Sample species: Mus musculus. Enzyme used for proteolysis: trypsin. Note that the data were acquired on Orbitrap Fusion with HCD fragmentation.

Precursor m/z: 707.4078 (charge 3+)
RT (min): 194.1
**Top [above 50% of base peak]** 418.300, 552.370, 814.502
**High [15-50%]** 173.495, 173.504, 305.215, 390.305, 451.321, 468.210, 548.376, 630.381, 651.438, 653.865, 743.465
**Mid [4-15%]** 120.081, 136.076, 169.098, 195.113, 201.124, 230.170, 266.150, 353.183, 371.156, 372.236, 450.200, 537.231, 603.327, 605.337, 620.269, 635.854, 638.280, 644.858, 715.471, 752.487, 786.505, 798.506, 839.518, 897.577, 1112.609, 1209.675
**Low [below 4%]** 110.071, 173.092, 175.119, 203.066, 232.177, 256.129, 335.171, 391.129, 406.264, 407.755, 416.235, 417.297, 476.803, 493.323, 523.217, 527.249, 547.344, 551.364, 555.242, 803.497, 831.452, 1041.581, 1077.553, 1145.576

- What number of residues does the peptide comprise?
  Residue count: 15.

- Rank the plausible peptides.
  [TMTpro]-IPDLAPPASDSTVTK[TMTpro] (0.99)

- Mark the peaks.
  451.321 -> y1, 552.370 -> y2, 651.438 -> y3, 752.487 -> y4, 839.518 -> y5, 1041.581 -> y7, 1112.609 -> y8, 1209.675 -> y9, 605.337 -> y9^2+, 653.865 -> y10^2+, 418.300 -> b1, 630.381 -> b3, 743.465 -> b4, 814.502 -> b5, 644.858 -> y10-H2O^2+, 390.305 -> a1, 715.471 -> a4, 786.505 -> a5, 169.098 -> AP internal, 195.113 -> PP internal, 201.124 -> TV internal, 203.066 -> SD internal, 256.129 -> PAS internal, 266.150 -> APP internal, 353.183 -> PPAS internal, 371.156 -> PASD internal, 468.210 -> PPASD internal, 555.242 -> PPASDS internal, 305.215 -> intact tag

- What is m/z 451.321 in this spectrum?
  m/z 451.321 corresponds to y1, i.e. the last residue (K), charge 1+.

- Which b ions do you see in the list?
  b1, b3, b4 and b5.

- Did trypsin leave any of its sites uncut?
  The peptide contains none.